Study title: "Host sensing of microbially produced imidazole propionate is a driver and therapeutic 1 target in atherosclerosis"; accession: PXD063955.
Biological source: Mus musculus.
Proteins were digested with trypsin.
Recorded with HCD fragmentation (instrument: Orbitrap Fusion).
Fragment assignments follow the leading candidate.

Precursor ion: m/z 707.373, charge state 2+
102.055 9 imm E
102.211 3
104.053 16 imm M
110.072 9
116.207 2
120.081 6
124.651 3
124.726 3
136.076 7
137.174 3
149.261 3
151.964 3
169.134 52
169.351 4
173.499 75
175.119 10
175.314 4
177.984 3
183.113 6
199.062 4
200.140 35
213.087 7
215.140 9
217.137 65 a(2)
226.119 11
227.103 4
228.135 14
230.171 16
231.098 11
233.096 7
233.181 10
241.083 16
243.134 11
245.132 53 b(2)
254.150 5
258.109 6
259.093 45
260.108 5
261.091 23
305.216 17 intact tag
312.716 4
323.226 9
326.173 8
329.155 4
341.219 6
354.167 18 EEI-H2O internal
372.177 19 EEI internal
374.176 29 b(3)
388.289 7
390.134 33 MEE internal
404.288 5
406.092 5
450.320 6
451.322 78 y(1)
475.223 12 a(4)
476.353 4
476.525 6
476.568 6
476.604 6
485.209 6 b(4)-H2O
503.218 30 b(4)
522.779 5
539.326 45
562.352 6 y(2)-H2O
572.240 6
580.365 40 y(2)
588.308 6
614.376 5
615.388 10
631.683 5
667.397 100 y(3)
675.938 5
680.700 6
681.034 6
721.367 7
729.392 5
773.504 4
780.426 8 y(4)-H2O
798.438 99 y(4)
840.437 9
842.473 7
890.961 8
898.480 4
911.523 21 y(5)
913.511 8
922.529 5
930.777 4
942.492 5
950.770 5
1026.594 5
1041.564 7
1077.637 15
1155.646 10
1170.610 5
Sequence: LMEEIMSEK[+304.2071] (very strong)
Cleavages seen: 7 of 8 | Protein: Probable ATP-dependent RNA helicase DDX5 (Ddx5, Q61656) | Position in protein: 332-340 | Neutral mass: 1412.731 Da